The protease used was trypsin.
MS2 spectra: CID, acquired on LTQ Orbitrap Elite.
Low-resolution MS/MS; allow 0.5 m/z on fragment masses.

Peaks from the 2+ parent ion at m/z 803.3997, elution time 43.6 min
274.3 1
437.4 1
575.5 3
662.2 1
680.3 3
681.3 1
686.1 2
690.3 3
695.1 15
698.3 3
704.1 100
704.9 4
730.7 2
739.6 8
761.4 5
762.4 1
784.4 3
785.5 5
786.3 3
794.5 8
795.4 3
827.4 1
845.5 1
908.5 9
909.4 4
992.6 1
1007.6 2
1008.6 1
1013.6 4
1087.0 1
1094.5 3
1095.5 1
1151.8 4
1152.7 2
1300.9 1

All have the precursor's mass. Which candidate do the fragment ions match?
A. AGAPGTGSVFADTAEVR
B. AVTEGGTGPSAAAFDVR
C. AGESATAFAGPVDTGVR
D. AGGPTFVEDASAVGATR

Option A. Looking at matched b and y ions, we get 12 for A, 1 for B, 2 for C and 2 for D.

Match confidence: confident
What each peak is: 704.1 is y14++; 695.1 is y14-H2O++; 908.5 is y8; 739.6 is y15++; 794.5 is prec-H2O++; 761.4 is y7; 1013.6 is b12-H2O; 1151.8 is y11; 909.4 is y8 isotope; 690.3 is y6; 698.3 is b9; 575.5 is y5; 1094.5 is y10; 680.3 is b9-H2O; 1007.6 is y9; 1152.7 is y11 isotope; 845.5 is b10; 762.4 is y7 isotope; 827.4 is b10-H2O; 681.3 is b9-H2O isotope; 1095.5 is y10 isotope; 1008.6 is y9 isotope